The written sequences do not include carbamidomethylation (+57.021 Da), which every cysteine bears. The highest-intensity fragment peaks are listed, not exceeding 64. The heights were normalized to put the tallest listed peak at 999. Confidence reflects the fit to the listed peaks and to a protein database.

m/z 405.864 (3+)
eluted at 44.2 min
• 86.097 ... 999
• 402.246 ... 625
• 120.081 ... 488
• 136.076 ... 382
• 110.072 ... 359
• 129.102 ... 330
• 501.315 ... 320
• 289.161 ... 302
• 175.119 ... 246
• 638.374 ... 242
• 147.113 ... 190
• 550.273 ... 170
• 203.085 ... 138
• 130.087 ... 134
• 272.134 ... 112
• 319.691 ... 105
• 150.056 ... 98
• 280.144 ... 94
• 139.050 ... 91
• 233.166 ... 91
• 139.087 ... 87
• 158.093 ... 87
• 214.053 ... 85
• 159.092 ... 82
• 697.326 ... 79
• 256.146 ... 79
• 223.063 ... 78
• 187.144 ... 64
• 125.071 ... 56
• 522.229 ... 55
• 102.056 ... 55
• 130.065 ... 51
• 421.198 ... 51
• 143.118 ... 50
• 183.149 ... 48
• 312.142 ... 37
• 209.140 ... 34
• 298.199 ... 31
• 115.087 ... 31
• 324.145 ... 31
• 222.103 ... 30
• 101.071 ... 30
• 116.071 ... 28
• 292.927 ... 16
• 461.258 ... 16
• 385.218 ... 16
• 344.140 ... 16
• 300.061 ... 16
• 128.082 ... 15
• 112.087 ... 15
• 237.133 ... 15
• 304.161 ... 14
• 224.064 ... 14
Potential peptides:
  M[+15.9949]M[+15.9949]PWHVLGGR: 99%
Theoretical neutral mass: 1214.5689 Da | Cleavages seen: 6 of 9 | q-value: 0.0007 | Precursor neutral mass: 1214.570 Da
Labelled peaks:
* 86.097 = Imm-L/I
* 110.072 = Imm-H
* 112.087 = Imm-R-NH3
* 158.093 = y(1)-NH3+
* 159.092 = Imm-W
* 175.119 = y(1)+
* 209.140 = internal HV-CO
* 237.133 = internal HV
* 272.134 = y(3)-NH3+
* 289.161 = y(3)+
* 319.691 = y(6)++
* 324.145 = internal WH
* 385.218 = y(4)-NH3+
* 402.246 = y(4)+
* 421.198 = internal PWH
* 461.258 = y(8)++
* 501.315 = y(5)+
* 638.374 = y(6)+

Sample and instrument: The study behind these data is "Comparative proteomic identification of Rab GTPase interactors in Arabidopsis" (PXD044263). Sample source (organism): Arabidopsis thaliana. Recorded for this sample: strain: Col-0; material: roots; treatment: naphthyl acetic acid; dose: 5 µM; time: 3 days after treatment (17 days growth); medium: 0.3x Murashige and Skoog, 1% sucrose, liquid; extract: anti-GFP co-immunoprecipitation of crosslinked microsomes. Digest: trypsin. MS used: Q Exactive.